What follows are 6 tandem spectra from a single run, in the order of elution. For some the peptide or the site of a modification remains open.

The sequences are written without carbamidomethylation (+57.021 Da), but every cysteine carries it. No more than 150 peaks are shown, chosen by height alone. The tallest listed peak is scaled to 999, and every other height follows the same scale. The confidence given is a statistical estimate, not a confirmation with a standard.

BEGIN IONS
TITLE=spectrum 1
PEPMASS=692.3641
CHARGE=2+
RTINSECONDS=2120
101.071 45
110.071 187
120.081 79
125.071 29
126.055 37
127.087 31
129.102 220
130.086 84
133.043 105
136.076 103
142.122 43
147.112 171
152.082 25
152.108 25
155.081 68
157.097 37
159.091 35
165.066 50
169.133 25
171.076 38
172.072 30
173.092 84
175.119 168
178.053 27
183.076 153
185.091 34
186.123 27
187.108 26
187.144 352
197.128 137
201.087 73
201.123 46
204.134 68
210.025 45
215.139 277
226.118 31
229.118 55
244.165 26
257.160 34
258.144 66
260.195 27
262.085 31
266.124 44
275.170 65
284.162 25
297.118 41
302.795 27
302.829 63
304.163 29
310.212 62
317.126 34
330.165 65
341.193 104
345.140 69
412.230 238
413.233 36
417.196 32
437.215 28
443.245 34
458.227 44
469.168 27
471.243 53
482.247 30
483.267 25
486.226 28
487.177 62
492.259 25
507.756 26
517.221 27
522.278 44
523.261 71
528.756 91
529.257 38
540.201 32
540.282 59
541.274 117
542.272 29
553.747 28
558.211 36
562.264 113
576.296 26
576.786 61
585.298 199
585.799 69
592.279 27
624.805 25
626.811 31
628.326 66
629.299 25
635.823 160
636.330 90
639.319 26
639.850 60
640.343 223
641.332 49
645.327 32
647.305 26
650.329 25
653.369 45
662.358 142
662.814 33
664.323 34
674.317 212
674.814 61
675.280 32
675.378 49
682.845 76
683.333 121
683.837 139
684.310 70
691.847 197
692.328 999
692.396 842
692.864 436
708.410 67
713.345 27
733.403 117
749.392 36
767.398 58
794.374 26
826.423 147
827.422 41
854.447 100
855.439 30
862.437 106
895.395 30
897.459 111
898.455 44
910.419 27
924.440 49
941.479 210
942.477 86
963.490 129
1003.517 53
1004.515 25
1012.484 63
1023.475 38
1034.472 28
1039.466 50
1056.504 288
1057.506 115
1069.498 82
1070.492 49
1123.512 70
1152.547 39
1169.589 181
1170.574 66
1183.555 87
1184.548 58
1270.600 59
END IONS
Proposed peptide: ITLDSSNLQHQK (99%)
Peak labels: y1+ = 147.112, y2+ = 275.170, y3+ = 412.230, y4+ = 540.282, y5+ = 653.369, y7+ = 854.447, y8+ = 941.479, y8++ = 471.243, y9+ = 1056.504, y9++ = 528.756, y10+ = 1169.589, y10++ = 585.298, y11++ = 635.823, b2+ = 215.139, b4+ = 443.245, y1-H2O+ = 129.102, y1-NH3+ = 130.086, y2-H2O+ = 257.160, y2-NH3+ = 258.144, y4-H2O+ = 522.278, y4-NH3+ = 523.261, y10-H2O++ = 576.296, y10-NH3++ = 576.786, y11-H2O++ = 626.811, b2-H2O+ = 197.128, b3-H2O+ = 310.212, b7-H2O+ = 713.345, b8-H2O+ = 826.423, a2+ = 187.144, internal LD-CO = 201.123, internal LD = 229.118, internal QH = 266.124, internal TLD = 330.165, internal TLDS = 417.196, immonium Q = 101.071, immonium H = 110.071, y3+ iso1 = 413.233, y9++ iso1 = 529.257, y10++ iso1 = 585.799, y11++ iso1 = 636.330, b8-H2O+ iso1 = 827.422, y8+ iso1 = 942.477, y9+ iso1 = 1057.506

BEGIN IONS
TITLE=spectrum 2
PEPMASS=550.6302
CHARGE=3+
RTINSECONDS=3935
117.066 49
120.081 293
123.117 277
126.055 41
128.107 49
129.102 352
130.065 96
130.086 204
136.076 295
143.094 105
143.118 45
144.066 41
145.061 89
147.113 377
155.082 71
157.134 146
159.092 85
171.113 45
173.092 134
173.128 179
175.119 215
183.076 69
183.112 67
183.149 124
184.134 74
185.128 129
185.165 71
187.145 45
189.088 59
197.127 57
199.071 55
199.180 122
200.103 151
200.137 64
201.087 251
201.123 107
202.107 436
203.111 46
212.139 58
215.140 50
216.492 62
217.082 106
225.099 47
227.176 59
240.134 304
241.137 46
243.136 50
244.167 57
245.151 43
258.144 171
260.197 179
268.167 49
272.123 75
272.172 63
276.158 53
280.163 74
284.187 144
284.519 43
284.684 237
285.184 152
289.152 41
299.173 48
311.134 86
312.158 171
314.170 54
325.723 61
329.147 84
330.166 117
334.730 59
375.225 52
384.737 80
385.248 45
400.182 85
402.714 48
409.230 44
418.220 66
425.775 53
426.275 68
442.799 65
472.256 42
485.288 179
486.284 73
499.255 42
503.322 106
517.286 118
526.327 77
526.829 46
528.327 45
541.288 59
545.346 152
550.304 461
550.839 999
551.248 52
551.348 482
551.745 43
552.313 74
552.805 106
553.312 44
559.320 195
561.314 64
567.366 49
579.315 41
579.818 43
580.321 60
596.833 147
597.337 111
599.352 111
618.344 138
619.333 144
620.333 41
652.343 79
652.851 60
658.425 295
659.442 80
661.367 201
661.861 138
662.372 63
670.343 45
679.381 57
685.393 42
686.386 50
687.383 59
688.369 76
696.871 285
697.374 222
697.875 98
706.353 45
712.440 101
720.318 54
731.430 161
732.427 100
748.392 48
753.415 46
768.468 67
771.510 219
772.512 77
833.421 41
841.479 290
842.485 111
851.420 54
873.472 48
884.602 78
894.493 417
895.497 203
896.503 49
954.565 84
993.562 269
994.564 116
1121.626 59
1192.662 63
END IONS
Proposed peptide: GSLAEAQVYLDKVEK (99%)
Peak labels: y1+ = 147.113, y2+ = 276.158, y3+ = 375.225, y4+ = 503.322, y5+ = 618.344, y6+ = 731.430, y7+ = 894.493, y8+ = 993.562, y9+ = 1121.626, y9++ = 561.314, y10+ = 1192.662, y10++ = 596.833, y12++ = 696.871, y13++ = 753.415, b2+ = 145.061, b3+ = 258.144, y1-H2O+ = 129.102, y1-NH3+ = 130.086, y4-NH3+ = 486.284, y9-H2O++ = 552.313, y9-NH3++ = 552.805, y11-H2O++ = 652.343, y12-NH3++ = 688.369, b3-H2O+ = 240.134, a2+ = 117.066, internal AEA = 272.123, internal AQV = 299.173, internal EAQ-H2O = 311.134, internal LAE = 314.170, internal EAQ = 329.147, internal AEAQ = 400.182, immonium Y = 136.076, b3-H2O+ iso1 = 241.137, y9-NH3++ iso1 = 553.312, y10++ iso1 = 597.337, y12++ iso1 = 697.374, y12++ iso2 = 697.875, y6+ iso1 = 732.427, y7+ iso1 = 895.497, y7+ iso2 = 896.503, y8+ iso1 = 994.564

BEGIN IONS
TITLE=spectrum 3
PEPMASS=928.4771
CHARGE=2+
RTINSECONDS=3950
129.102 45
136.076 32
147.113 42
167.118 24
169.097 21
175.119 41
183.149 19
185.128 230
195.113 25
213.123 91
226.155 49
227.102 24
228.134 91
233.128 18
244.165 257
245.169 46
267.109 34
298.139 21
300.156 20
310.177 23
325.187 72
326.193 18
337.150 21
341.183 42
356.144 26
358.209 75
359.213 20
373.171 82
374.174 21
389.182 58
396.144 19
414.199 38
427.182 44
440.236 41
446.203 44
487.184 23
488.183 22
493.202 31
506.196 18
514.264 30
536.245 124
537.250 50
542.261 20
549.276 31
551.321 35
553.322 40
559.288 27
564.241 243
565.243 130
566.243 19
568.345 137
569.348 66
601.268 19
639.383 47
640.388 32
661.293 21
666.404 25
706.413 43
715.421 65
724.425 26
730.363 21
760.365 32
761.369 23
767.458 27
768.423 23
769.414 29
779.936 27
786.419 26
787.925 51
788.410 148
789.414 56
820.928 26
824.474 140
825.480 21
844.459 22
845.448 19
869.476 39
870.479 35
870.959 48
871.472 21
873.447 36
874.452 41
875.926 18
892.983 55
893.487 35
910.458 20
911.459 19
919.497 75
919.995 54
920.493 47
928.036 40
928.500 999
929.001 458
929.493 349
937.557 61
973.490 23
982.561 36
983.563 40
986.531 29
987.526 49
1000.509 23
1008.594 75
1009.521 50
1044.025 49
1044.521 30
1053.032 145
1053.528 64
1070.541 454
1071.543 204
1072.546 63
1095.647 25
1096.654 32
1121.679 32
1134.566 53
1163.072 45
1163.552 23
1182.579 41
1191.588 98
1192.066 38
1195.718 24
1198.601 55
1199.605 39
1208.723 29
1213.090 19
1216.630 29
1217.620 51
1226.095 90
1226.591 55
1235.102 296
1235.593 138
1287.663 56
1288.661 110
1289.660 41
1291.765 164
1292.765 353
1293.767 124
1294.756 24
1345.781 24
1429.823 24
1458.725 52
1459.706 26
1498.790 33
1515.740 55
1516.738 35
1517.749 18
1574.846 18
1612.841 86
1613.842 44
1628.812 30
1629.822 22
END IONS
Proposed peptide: VQLGPYQPGQPAACTLR (99%)
Peak labels: y1+ = 175.119, y4+ = 549.276, y7+ = 788.410, y9+ = 973.490, y10+ = 1070.541, y11+ = 1198.601, y13+ = 1458.725, y14+ = 1515.740, y15+ = 1628.812, b2+ = 228.134, b7+ = 786.419, immonium Y = 136.076, y7+ iso1 = 789.414, y10+ iso1 = 1071.543, y10+ iso2 = 1072.546, y11+ iso1 = 1199.605, y14+ iso1 = 1516.738, y14+ iso2 = 1517.749, y15+ iso1 = 1629.822

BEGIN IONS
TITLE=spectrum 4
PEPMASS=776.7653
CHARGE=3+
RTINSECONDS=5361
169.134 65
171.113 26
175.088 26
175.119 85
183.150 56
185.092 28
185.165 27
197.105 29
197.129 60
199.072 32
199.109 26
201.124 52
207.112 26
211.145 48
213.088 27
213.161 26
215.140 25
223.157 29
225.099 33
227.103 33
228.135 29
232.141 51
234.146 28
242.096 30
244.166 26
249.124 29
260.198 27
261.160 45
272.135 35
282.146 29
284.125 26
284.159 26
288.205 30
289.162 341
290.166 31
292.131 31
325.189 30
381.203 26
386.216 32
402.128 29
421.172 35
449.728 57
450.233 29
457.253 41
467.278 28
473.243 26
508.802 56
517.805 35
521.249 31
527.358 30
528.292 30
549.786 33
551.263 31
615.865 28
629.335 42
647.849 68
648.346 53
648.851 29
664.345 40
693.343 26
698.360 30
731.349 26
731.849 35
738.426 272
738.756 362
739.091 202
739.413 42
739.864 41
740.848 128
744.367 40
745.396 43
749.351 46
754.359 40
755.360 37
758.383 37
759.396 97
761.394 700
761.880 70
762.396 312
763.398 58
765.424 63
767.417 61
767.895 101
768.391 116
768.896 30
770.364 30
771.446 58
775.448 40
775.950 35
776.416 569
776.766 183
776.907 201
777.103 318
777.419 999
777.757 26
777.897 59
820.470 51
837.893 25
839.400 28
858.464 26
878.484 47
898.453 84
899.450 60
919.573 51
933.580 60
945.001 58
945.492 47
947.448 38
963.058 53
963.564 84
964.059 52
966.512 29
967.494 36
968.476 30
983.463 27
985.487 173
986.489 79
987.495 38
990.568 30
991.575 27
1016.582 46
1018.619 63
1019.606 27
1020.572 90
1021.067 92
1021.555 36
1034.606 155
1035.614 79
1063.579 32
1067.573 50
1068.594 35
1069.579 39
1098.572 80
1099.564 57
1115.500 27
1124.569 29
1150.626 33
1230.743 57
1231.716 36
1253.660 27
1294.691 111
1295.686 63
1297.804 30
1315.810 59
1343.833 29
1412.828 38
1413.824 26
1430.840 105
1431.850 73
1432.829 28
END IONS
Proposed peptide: DPAGRPLLLTPVLSHPIFDNR (99%)
Peak labels: y1+ = 175.119, y2+ = 289.162, y4+ = 551.263, y5+ = 664.345, y6+ = 761.394, y6++ = 381.203, y7+ = 898.453, y7++ = 449.728, y8+ = 985.487, y9+ = 1098.572, y9++ = 549.786, y11+ = 1294.691, y11++ = 647.849, y20+++ = 738.426, b2+ = 213.088, b3+ = 284.125, b5++ = 249.124, b8+ = 820.470, b9++ = 467.278, b10+ = 1034.606, b10++ = 517.805, b12++ = 615.865, b14+ = 1430.840, b18++ = 963.058, b19++ = 1020.572, y2-NH3+ = 272.135, y6-NH3+ = 744.367, y8-NH3+ = 968.476, b10-H2O+ = 1016.582, b10-H2O++ = 508.802, b14-H2O+ = 1412.828, b20-H2O++ = 1068.594, a2+ = 185.092, prec+++ = 776.766, internal PV-CO = 169.134, internal TP-CO = 171.113, internal PL-CO = 183.150, internal VL-CO = 185.165, internal SH-CO = 197.105, internal PV = 197.129, internal TP = 199.109, internal LS = 201.124, internal PL = 211.145, internal VL = 213.161, internal LT = 215.140, internal SH = 225.099, internal IF = 261.160, internal PIFD = 473.243, y2+ iso1 = 290.166, y7++ iso1 = 450.233, y11++ iso1 = 648.346, y11++ iso2 = 648.851, y20+++ iso1 = 738.756, y20+++ iso2 = 739.091, y6+ iso1 = 762.396, y6+ iso2 = 763.398, prec+++ iso1 = 777.103, y7+ iso1 = 899.450, b18++ iso1 = 963.564, b18++ iso2 = 964.059, y8+ iso1 = 986.489, y8+ iso2 = 987.495, b19++ iso1 = 1021.067, b10+ iso1 = 1035.614, y11+ iso1 = 1295.686, b14-H2O+ iso1 = 1413.824, b14+ iso1 = 1431.850

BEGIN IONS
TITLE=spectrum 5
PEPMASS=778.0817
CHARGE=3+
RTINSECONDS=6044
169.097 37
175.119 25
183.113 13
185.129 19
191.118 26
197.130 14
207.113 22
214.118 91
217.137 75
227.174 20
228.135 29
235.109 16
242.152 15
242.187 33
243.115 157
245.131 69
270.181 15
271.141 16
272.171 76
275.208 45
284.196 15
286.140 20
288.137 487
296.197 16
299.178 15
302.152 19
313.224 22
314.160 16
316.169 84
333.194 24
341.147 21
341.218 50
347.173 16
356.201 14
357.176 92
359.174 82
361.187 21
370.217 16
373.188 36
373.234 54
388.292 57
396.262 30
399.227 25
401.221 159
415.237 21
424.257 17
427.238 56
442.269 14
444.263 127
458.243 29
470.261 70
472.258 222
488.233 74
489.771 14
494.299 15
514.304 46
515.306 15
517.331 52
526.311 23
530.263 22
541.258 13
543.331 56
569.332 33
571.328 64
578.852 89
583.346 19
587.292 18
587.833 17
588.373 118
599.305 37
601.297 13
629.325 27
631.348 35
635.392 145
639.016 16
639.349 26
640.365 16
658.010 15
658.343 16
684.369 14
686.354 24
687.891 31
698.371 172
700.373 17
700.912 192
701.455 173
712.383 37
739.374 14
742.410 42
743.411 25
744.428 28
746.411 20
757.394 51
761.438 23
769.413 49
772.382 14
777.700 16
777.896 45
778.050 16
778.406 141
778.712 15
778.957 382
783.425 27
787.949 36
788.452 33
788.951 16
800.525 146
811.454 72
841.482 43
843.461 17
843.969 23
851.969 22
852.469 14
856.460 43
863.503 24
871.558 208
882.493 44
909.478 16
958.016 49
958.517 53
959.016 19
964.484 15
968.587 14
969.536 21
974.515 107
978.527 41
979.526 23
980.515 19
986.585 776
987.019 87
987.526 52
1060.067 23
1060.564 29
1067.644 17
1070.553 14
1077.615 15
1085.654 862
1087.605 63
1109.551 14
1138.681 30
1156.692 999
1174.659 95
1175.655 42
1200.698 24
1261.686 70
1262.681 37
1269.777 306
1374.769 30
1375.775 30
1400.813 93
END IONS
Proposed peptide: AAAFGPDQSLLSPVHVLDLEPR (90%)
Peak labels: y1+ = 175.119, y2+ = 272.171, y4+ = 514.304, y5+ = 629.325, y6+ = 742.410, y7+ = 841.482, y8+ = 978.527, y8++ = 489.771, y9+ = 1077.615, y10+ = 1174.659, y10++ = 587.833, y11+ = 1261.686, y11++ = 631.348, y12+ = 1374.769, y12++ = 687.891, y13++ = 744.428, y14++ = 787.949, y17++ = 958.016, y19++ = 1060.067, b3+ = 214.118, b4+ = 361.187, b17-H2O++ = 843.461, b21-H2O++ = 1070.553, a4+ = 333.194, y4+ iso1 = 515.306, y6+ iso1 = 743.411, y14++ iso1 = 788.452, y14++ iso2 = 788.951, b17-H2O++ iso1 = 843.969, y17++ iso1 = 958.517, y17++ iso2 = 959.016, y8+ iso1 = 979.526, y19++ iso1 = 1060.564, y10+ iso1 = 1175.655, y11+ iso1 = 1262.681, y12+ iso1 = 1375.775
Looks chimeric with: LDQLIYIPLPDEK [z=2] - b3+ = 357.176, b4+ = 470.261, y4+ = 488.233, b5+ = 583.346, y6+ = 698.371, b6+ = 746.411, y7+ = 811.454, y8+ = 974.515, y9+ = 1087.605

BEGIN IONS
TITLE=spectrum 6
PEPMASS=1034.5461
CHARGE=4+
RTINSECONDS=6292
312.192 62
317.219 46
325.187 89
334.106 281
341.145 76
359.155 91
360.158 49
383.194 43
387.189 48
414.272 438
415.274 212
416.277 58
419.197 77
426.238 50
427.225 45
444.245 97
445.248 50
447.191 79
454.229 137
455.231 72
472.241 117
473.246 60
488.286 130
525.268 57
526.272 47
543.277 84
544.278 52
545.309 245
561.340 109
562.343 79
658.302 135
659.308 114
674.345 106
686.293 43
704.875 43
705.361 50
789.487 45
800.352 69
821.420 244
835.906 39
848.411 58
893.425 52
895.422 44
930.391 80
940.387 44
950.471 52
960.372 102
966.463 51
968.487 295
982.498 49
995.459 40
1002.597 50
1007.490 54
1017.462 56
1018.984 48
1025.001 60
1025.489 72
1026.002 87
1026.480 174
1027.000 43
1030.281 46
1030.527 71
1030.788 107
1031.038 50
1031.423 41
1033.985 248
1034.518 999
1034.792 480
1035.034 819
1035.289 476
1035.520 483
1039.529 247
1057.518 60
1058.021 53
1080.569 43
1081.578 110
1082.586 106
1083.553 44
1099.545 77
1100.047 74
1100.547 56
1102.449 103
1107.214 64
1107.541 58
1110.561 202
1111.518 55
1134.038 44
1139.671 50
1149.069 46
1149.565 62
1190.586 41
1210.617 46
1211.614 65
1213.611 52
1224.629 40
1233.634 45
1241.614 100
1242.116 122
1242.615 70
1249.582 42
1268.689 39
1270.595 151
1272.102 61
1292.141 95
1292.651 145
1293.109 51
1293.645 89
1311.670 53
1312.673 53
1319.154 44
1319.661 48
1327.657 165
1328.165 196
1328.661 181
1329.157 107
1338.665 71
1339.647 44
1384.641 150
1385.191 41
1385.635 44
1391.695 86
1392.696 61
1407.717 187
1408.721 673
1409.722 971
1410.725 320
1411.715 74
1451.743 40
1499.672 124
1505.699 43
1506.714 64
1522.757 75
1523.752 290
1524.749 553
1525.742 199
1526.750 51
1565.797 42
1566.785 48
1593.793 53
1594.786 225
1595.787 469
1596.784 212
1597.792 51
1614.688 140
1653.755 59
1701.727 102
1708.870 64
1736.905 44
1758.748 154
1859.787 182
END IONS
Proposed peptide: HRPDLCVIWVDAHADINTPLTTVSGNIHGQPLSFLIK (60%)
Peak labels: y9+ = 1002.597, y10+ = 1139.671, y24++ = 1268.689, b11+ = 1391.695, b14++ = 835.906, b15++ = 893.425, b18++ = 1057.518, b18+++ = 705.361, b25++ = 1385.191, b29++ = 1595.787, prec-NH3++++ = 1030.281, prec-NH3++++ iso1 = 1030.527, b18++ iso1 = 1058.021, b11+ iso1 = 1392.696
Looks chimeric with: AAESLADPTEYENLFPGLK [z=2] - y3+ = 317.219, b4+ = 359.155, y4+ = 414.272, b5+ = 472.241, b6+ = 543.277, y5+ = 561.340, b7+ = 658.302, y9+ = 1080.569, y12+ = 1407.717

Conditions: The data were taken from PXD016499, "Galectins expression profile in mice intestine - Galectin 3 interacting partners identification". The specimen is from Mus musculus. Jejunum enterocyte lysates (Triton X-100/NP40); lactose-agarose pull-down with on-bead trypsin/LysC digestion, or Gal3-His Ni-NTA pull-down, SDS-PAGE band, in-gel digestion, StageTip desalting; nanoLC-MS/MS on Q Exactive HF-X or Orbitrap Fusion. Recorded for this sample: strain: C57BL/6; material: jejunum enterocytes. Digestion enzyme: trypsin. Tandem mass spectra were obtained by HCD.